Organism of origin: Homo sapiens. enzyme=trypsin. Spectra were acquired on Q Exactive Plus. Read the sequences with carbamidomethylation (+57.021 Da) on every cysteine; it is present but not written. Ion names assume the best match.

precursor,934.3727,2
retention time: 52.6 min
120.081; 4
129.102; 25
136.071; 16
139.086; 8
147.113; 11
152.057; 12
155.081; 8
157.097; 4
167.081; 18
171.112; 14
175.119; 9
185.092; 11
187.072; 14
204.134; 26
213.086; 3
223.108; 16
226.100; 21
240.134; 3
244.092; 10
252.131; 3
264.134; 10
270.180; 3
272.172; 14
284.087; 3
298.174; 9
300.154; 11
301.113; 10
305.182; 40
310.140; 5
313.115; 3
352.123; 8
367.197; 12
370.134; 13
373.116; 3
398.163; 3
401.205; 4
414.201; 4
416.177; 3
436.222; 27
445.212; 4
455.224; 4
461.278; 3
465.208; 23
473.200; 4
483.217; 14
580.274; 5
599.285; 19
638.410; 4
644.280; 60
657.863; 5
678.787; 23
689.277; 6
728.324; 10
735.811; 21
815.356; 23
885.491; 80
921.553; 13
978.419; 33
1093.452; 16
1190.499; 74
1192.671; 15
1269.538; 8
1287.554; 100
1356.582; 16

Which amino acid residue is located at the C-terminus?
The residue is lysine (K).

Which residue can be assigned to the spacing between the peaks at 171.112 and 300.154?
For a gap of 129.042, the match is glutamate (E), with residue mass 129.043.

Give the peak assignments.
y1 = 147.113; y2 = 204.134; y3 = 305.182; y4 = 436.222; y5 = 599.285; y6 = 728.324; y7 = 815.356; y8 = 978.419; y9 = 1093.452; y10 = 1190.499; y11 = 1287.554; y11^2 = 644.280; b2 = 171.112; b3 = 300.154; b4 = 414.201; y1-H2O = 129.102; y11-H2O = 1269.538; y12-H3PO4 = 1356.582; y12-H3PO4^2 = 678.787; y13-H3PO4^2 = 735.811; b5-H3PO4 = 483.217; b6-H3PO4 = 580.274; int PD-CO = 185.092; int GE = 187.072; int PD = 213.086; int EN = 244.092; int GEN = 301.113; int PPD = 310.140; int PPDY = 473.200; int PPDYSE = 689.277

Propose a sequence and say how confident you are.
IGENS[+79.9663]PPDYSEYMTGK (99%)

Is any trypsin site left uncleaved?
Zero missed sites.

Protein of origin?
Transcriptional repressor protein YY1 (YY1, P25490), residues 243 to 258.

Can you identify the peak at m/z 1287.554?
The identity of the m/z 1287.554 peak is y11: the last 11 residues (PPDYSEYMTGK), charge 1+.

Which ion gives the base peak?
For m/z 1287.554, the assignment is y11: the last 11 residues (PPDYSEYMTGK), charge 1+.